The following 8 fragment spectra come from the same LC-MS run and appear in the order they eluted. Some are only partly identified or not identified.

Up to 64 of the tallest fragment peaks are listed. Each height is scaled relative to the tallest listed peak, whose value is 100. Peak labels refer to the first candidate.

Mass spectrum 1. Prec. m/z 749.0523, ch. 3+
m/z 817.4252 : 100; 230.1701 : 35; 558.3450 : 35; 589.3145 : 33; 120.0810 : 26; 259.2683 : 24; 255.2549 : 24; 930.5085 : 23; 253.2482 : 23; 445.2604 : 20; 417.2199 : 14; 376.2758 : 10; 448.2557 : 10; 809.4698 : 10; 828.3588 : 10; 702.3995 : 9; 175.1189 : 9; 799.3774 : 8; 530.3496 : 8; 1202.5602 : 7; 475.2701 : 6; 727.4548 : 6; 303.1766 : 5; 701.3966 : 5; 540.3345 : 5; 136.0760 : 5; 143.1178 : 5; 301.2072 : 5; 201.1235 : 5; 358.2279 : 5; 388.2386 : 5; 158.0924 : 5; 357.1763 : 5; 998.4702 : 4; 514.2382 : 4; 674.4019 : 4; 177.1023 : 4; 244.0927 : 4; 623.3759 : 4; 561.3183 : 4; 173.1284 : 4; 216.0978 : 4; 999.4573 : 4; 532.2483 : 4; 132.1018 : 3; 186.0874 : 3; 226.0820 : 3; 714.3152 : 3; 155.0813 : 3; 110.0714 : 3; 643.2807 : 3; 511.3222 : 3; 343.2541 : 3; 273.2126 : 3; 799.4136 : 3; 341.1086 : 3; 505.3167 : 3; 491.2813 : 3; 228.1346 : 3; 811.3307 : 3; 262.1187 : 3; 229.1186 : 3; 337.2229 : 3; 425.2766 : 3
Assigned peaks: 175.1189 (y1 +R); 303.1766 (y2 +Q); 417.2199 (y3 +N); 514.2382 (y4 +N[Ammonia-loss]); 643.2807 (y5 +E); 714.3152 (y6 +A); 828.3588 (y7 +N); 998.4702 (y9 +GI); 1202.5602 (y11 +GF); 301.2072 (b1 +[TMT6plex]-A); 388.2386 (b2 +S); 475.2701 (b3 +S); 589.3145 (b4 +N); 702.3995 (b5 +L); 817.4252 (b6 +D); 930.5085 (b7 +L); 158.0924 (y1-NH3); 811.3307 (y7-NH3); 799.4136 (b6-H2O); 273.2126 (a1); 561.3183 (a4); 674.4019 (a5); 186.0874 (internal NA); 201.1235 (internal LD-CO); 228.1346 (internal NL); 229.1186 (internal LD); 262.1187 (internal GFG); 341.1086 (internal EN[Ammonia-loss]N); 120.0810 (Imm-F); 230.1701 (whole tag)
Peptide call: [TMT6plex]-ASSNLDLLGFGINAEN[Ammonia-loss]NQR
Chance of being right: 65%
Next best: none
Precursor neutral mass: 2244.135 Da

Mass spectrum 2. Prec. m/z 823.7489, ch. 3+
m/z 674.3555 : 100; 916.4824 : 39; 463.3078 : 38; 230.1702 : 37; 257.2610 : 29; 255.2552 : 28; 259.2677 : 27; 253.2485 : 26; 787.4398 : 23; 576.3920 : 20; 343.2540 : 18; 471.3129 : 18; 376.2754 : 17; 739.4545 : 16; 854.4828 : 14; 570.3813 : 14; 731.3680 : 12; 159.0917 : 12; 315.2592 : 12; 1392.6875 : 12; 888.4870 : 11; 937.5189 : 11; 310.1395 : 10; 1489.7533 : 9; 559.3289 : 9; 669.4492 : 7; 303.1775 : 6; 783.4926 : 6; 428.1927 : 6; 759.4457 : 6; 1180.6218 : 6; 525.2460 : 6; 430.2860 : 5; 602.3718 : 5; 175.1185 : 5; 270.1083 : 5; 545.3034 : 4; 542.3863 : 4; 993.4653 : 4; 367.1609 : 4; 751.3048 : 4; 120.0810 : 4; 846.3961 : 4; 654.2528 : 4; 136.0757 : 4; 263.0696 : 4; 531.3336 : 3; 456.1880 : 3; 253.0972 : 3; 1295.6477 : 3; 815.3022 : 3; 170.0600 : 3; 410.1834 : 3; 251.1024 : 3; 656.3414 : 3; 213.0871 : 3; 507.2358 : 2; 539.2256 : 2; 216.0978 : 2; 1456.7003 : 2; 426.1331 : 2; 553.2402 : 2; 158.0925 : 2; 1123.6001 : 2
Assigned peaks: 376.2754 (y1 +K[TMT6plex]); 463.3078 (y2 +S); 576.3920 (y3 +L); 739.4545 (y4 +Y); 854.4828 (y5 +D); 1456.7003 (y10); 343.2540 (b1 +[TMT6plex]-I); 430.2860 (b2 +S); 559.3289 (b3 +E); 674.3555 (b4 +D); 787.4398 (b5 +I); 916.4824 (b6 +E); 937.5189 (y6-CH4SO); 1123.6001 (y7-CH4SO); 1180.6218 (y8-CH4SO); 1295.6477 (y9-CH4SO); 1489.7533 (y11-CH4SO); 656.3414 (b4-H2O); 315.2592 (a1); 531.3336 (a3); 759.4457 (a5); 888.4870 (a6); 213.0871 (internal PN[Deamidated]); 263.0696 (internal M[Oxidation]D); 270.1083 (internal PN[Deamidated]G); 310.1395 (internal PPN[Deamidated]); 367.1609 (internal PPN[Deamidated]G); 426.1331 (internal M[Oxidation]DY); 456.1880 (internal PN[Deamidated]GW); 553.2402 (internal PPN[Deamidated]GW); 136.0757 (Imm-Y); 159.0917 (Imm-W); 230.1702 (whole tag)
Peptide call: [TMT6plex]-ISEDIEPPN[Deamidated]GWM[Oxidation]DYLSK[TMT6plex]
Chance of being right: 65%
Next best: [TMT6plex]-ISEDIEPPN[Deamidated]GW[Oxidation]MDYLSK[TMT6plex], 15%; [TMT6plex]-ISEDIEPP[Oxidation]N[Deamidated]GWMDYLSK[TMT6plex], 10%
Same sequence; the site is what is uncertain.
Precursor neutral mass: 2468.225 Da

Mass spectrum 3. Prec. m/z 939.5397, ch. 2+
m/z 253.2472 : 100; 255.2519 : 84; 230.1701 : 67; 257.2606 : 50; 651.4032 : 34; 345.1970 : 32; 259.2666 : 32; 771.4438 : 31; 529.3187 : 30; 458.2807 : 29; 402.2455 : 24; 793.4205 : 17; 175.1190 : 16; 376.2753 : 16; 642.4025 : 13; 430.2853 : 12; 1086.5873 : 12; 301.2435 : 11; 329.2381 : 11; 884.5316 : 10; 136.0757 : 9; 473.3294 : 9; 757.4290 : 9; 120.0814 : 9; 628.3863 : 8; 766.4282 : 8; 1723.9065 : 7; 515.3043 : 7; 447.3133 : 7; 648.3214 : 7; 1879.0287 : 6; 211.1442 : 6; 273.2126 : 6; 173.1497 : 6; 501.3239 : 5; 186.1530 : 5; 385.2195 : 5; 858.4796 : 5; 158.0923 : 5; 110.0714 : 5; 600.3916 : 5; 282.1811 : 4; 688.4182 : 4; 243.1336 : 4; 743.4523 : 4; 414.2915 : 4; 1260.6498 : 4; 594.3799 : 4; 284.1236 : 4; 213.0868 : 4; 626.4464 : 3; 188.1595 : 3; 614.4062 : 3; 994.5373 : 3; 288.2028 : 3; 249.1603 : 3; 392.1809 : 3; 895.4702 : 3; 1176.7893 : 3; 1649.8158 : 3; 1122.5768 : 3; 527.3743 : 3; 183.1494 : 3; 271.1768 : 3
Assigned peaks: 376.2753 (y1 +K[TMT6plex]); 447.3133 (y2 +A); 594.3799 (y3 +F); 651.4032 (y4 +G); 766.4282 (y5 +N[Deamidated]); 895.4702 (y6 +E); 994.5373 (y7 +V); 345.1970 (b1 +[TMT6plex]-D); 458.2807 (b2 +L); 529.3187 (b3 +A); 642.4025 (b4 +L); 771.4438 (b5 +E); 884.5316 (b6 +L); 430.2853 (a2); 501.3239 (a3); 614.4062 (a4); 743.4523 (a5); 120.0814 (Imm-F); 230.1701 (whole tag)
Peptide call: [TMT6plex]-DLALELVEN[Deamidated]GFAK[TMT6plex]
Chance of being right: 99%
Next best: none
Modifications: a TMT 6/10/11-plex tag on the N-terminus, deamidation on N9 and a TMT 6/10/11-plex tag on K13
Formula: C80[13C]8H142N16[15N]2O26
Theoretical neutral mass: 1877.0552 Da
Precursor mass error: +5.1 ppm
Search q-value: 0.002
Precursor neutral mass: 1877.065 Da
Residues whose order the peaks leave open: none

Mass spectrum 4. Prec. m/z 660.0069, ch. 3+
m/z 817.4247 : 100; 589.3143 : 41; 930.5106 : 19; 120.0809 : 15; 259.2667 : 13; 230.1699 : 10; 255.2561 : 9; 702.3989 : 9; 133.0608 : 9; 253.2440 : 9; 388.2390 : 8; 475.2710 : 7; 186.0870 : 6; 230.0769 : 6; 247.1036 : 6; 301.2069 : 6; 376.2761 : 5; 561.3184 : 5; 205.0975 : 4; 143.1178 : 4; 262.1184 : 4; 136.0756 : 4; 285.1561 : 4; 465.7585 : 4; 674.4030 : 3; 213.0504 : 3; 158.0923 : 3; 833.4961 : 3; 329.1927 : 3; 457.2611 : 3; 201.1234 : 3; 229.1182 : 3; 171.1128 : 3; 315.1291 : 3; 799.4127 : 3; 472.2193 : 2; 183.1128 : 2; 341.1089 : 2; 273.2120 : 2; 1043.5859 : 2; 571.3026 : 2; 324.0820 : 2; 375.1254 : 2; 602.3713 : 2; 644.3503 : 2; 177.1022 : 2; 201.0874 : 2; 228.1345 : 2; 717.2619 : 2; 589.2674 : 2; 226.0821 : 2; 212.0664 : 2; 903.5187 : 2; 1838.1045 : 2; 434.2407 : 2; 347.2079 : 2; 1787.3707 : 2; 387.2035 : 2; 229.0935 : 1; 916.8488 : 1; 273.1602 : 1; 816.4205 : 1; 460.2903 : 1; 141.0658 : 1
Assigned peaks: 133.0608 (y1 +N); 247.1036 (y2 +N); 301.2069 (b1 +[TMT6plex]-A); 388.2390 (b2 +S); 475.2710 (b3 +S); 589.3143 (b4 +N); 702.3989 (b5 +L); 817.4247 (b6 +D); 930.5106 (b7 +L); 1043.5859 (b8 +L); 229.0935 (y2-H2O); 230.0769 (y2-NH3); 457.2611 (b3-H2O); 571.3026 (b4-H2O); 799.4127 (b6-H2O); 273.2120 (a1); 561.3184 (a4); 674.4030 (a5); 143.1178 (internal LG-CO); 158.0923 (internal NA-CO); 171.1128 (internal LG); 177.1022 (internal GF-CO); 186.0870 (internal NA); 201.0874 (internal AE); 201.1234 (internal LD-CO); 205.0975 (internal GF); 228.1345 (internal NL); 229.1182 (internal LD); 262.1184 (internal GFG); 285.1561 (internal GIN); 315.1291 (internal NAE); 120.0809 (Imm-F); 230.1699 (whole tag)
Peptide call: [TMT6plex]-ASSNLDLLGFGINAENN
Chance of being right: 99%
Next best: none
Modifications: a TMT 6/10/11-plex tag on the N-terminus
Formula: C82[13C]4H137N22[15N]O30
Theoretical neutral mass: 1977.0006 Da
Precursor mass error: -0.9 ppm
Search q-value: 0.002
Precursor neutral mass: 1976.999 Da
Residues whose order the peaks leave open: G9-E15

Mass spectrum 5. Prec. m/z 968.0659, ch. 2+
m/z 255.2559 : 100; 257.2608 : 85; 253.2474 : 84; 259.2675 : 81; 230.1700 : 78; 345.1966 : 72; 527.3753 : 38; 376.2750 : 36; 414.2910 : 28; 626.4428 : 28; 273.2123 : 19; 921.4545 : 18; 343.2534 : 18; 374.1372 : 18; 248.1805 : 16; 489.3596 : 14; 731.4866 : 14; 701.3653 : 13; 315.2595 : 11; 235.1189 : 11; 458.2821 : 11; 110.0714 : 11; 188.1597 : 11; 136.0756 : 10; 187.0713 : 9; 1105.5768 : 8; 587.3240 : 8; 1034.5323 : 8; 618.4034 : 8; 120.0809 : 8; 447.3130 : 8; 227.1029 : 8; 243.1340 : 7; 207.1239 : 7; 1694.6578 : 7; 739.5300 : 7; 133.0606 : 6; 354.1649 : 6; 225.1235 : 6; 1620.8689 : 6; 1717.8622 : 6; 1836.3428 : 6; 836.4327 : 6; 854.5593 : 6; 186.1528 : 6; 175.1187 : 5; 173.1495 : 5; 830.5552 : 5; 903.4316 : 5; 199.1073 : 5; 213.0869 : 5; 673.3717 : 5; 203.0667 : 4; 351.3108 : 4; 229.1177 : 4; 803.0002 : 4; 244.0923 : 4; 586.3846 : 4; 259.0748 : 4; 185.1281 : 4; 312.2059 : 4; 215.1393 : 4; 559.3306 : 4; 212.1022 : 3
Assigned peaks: 376.2750 (y1 +K[TMT6plex]); 489.3596 (y2 +I); 618.4034 (y3 +E); 731.4866 (y4 +L); 830.5552 (y5 +V); 345.1966 (b1 +[TMT6plex]-N[Deamidated]); 458.2821 (b2 +I); 587.3240 (b3 +E); 701.3653 (b4 +N); 921.4545 (b6 +YG); 1034.5323 (b7 +L); 1105.5768 (b8 +A); 903.4316 (b6-H2O); 559.3306 (a3); 673.3717 (a4); 136.0756 (Imm-Y); 230.1700 (whole tag)
Peptide call: [TMT6plex]-N[Deamidated]IENYGLAVLEIK[TMT6plex]
Chance of being right: 99%
Next best: none
Modifications: a TMT 6/10/11-plex tag on the N-terminus, deamidation on N1 and a TMT 6/10/11-plex tag on K13
Formula: C83[13C]8H149N17[15N]2O26
Theoretical neutral mass: 1934.1130 Da
Precursor mass error: +2.2 ppm
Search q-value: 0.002
Taxon: Pisum sativum
Precursor neutral mass: 1934.117 Da
Residues whose order the peaks leave open: Y5-G6

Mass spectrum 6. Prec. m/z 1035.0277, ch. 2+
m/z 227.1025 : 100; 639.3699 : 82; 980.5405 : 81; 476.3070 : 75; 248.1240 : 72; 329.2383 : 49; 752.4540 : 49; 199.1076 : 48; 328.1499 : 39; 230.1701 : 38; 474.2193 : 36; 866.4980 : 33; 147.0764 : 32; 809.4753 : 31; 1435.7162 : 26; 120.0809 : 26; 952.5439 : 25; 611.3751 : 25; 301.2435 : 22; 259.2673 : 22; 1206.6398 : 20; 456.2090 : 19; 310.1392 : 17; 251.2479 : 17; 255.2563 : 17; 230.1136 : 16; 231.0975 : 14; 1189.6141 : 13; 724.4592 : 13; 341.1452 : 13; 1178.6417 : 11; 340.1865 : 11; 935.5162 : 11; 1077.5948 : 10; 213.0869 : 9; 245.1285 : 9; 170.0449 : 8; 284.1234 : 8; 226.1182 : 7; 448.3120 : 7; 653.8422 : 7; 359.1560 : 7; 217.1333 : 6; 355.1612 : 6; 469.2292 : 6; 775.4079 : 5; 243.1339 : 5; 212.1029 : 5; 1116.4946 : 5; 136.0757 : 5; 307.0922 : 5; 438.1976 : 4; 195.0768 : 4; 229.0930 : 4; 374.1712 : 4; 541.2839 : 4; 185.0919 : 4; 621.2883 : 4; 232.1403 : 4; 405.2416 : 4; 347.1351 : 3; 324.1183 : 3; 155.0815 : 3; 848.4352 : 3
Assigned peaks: 147.0764 (y1 +Q); 248.1240 (y2 +T); 474.2193 (y4 +PE); 621.2883 (y5 +F); 329.2383 (b1 +[TMT6plex]-V); 476.3070 (b2 +F); 639.3699 (b3 +Y); 752.4540 (b4 +L); 809.4753 (b5 +G); 866.4980 (b6 +G); 980.5405 (b7 +N); 1077.5948 (b8 +P); 1206.6398 (b9 +E); 230.1136 (y2-H2O); 231.0975 (y2-NH3); 359.1560 (y3-H2O); 456.2090 (y4-H2O); 1189.6141 (b9-NH3); 301.2435 (a1); 448.3120 (a2); 611.3751 (a3); 724.4592 (a4); 952.5439 (a7); 1178.6417 (a9); 199.1076 (internal PE-CO); 212.1029 (internal NP); 217.1333 (internal FP-CO); 227.1025 (internal PE); 229.0930 (internal GGN); 243.1339 (internal EI); 245.1285 (internal FP); 310.1392 (internal PET-H2O); 328.1499 (internal PET); 340.1865 (internal PEI); 341.1452 (internal NPE); 374.1712 (internal EFP); 469.2292 (internal PEIE); 120.0809 (Imm-F); 136.0757 (Imm-Y); 230.1701 (whole tag)
Peptide call: [TMT6plex]-VFYLGGNPEIEFPETQ
Chance of being right: 99%
Next best: none
Modifications: a TMT 6/10/11-plex tag on the N-terminus
Formula: C94[13C]4H142N19[15N]O29
Theoretical neutral mass: 2068.0356 Da
Precursor mass error: +2.5 ppm
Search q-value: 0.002
Precursor neutral mass: 2068.041 Da
Residues whose order the peaks leave open: I10-E11, P13-E14

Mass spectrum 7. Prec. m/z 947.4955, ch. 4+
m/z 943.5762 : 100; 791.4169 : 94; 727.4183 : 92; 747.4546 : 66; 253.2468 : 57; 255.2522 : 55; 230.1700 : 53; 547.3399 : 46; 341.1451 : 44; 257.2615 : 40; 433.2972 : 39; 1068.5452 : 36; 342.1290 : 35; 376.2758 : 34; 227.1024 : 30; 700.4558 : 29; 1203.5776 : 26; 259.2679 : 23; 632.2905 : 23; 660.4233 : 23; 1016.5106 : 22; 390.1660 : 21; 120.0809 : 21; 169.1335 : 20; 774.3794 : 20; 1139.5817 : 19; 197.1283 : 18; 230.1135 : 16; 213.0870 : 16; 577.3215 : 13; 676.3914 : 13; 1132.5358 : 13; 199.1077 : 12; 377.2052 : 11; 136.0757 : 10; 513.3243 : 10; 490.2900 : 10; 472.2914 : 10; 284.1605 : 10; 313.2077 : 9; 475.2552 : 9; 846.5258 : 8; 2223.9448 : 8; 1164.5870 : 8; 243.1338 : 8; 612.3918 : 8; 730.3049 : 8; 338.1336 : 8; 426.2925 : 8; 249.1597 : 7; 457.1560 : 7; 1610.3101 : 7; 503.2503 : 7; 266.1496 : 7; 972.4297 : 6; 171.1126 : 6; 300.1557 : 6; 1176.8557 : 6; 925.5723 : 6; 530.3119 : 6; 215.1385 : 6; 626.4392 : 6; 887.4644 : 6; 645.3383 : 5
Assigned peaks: 376.2758 (y1 +K[TMT6plex]); 433.2972 (y2 +G); 547.3399 (y3 +N); 660.4233 (y4 +L); 747.4546 (y5 +S); 846.5258 (y6 +V); 943.5762 (y7 +P); 472.2914 (y7²⁺); 377.2052 (b1 +[TMT6plex]-M[Oxidation]); 490.2900 (b2 +I); 577.3215 (b3 +S); 676.3914 (b4 +V); 791.4169 (b5 +D); 1132.5358 (b8 +PED); 1203.5776 (b9 +A); 530.3119 (y3-NH3); 925.5723 (y7-H2O); 426.2925 (b2-CH4SO); 513.3243 (b3-CH4SO); 612.3918 (b4-CH4SO); 727.4183 (b5-CH4SO); 1068.5452 (b8-CH4SO); 1139.5817 (b9-CH4SO); 266.1496 (internal PVS-H2O); 284.1605 (internal PVS); 300.1557 (internal EIG); 341.1451 (internal PDQ); 342.1290 (internal DPE); 390.1660 (internal PEY); 457.1560 (internal DPED); 503.2503 (internal PEYL); 632.2905 (internal PEYLE); 730.3049 (internal PDQPEY); 136.0757 (Imm-Y); 230.1700 (whole tag)
Peptide call: [TMT6plex]-M[Oxidation]ISVDPEDAPDQPEYLEIGIESGLPVSLNGK[TMT6plex]
Chance of being right: 90%
Next best: none
Modifications: a TMT 6/10/11-plex tag on the N-terminus, oxidation on M1 and a TMT 6/10/11-plex tag on K31
Formula: C161[13C]8H270N36[15N]2O57S
Theoretical neutral mass: 3785.9327 Da
Precursor mass error: +5.3 ppm
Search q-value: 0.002
Precursor neutral mass: 3785.953 Da
Residues whose order the peaks leave open: P6-D8, P10-L24

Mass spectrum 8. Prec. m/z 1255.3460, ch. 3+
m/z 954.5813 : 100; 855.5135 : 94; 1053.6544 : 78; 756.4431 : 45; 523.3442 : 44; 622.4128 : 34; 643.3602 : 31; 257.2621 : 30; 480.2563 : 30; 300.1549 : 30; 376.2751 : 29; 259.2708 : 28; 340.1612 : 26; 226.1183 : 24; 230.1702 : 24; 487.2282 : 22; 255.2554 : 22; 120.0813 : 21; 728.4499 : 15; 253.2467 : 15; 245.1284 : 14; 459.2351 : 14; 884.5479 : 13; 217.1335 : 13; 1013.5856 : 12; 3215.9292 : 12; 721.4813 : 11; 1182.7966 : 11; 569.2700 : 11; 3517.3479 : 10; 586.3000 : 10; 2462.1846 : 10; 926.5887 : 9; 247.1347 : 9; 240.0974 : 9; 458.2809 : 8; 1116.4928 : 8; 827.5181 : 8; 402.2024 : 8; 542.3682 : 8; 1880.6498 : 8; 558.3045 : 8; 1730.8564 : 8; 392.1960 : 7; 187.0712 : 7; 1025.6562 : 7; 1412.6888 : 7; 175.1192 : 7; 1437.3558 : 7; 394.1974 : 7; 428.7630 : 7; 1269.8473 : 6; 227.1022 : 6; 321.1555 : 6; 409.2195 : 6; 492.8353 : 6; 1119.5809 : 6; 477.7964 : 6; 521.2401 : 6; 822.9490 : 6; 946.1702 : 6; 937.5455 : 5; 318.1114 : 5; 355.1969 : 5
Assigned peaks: 376.2751 (y1 +K[TMT6plex]); 523.3442 (y2 +F); 622.4128 (y3 +V); 721.4813 (y4 +V); 884.5479 (y5 +Y); 1013.5856 (y6 +E); 458.2809 (b1 +[TMT6plex]-K[Succinyl]); 643.3602 (b3 +GQ); 756.4431 (b4 +L); 855.5135 (b5 +V); 954.5813 (b6 +V); 477.7964 (b6²⁺); 1053.6544 (b7 +V); 728.4499 (a4); 827.5181 (a5); 926.5887 (a6); 1025.6562 (a7); 187.0712 (internal GE); 226.1183 (internal PQ); 300.1549 (internal VAE); 340.1612 (internal PQN); 487.2282 (internal PQNF); 586.3000 (internal PQNFV); 120.0813 (Imm-F); 230.1702 (whole tag)
Peptide call: [TMT6plex]-K[Succinyl]GQLVVVPQNFVVAEQAGEEEGLEYVVFK[TMT6plex]
Chance of being right: 40%
Next best: none
Precursor neutral mass: 3763.016 Da

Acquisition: The sample is from Lathyrus oleraceus subsp. oleraceus. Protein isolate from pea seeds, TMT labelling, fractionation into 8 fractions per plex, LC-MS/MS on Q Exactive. Sample details: material: seed protein isolate. The proteins had been digested by trypsin. Instrument used: Q Exactive.